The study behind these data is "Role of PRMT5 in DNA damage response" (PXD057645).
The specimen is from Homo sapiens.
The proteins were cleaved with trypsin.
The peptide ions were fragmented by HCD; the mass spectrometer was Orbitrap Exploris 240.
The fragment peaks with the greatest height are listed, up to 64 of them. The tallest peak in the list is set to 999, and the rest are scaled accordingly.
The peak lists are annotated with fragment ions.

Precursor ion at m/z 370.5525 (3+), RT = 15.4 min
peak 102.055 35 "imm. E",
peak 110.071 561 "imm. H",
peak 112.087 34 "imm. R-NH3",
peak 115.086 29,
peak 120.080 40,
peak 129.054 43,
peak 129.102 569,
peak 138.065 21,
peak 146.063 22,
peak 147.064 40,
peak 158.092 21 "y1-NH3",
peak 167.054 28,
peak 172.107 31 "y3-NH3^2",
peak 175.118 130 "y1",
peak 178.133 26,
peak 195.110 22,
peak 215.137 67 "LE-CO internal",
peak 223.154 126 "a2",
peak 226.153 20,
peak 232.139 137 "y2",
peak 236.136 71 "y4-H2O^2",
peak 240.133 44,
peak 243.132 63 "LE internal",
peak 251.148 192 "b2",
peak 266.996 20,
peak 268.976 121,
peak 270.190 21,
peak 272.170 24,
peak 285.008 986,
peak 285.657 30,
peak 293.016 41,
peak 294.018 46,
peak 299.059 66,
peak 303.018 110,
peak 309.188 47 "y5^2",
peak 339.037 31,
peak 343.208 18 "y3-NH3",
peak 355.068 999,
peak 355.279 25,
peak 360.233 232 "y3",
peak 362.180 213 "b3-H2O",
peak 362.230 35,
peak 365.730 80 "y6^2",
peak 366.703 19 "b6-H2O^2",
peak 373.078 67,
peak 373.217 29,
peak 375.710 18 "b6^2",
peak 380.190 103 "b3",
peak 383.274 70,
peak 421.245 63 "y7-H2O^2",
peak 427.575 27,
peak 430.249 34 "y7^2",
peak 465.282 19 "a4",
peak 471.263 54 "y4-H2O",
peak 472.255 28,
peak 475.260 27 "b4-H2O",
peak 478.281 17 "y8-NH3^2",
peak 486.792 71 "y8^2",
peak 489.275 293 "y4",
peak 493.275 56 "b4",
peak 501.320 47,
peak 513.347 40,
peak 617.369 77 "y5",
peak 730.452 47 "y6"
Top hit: HLELKEKGR [confident, 99%]
Mods: none | Molecular formula: C48H84N16O14 | From protein: N-alpha-acetyltransferase 10 (NAA10, P41227) | Organism: Homo sapiens | Measured neutral mass: 1108.636 Da | Order taken from the database: none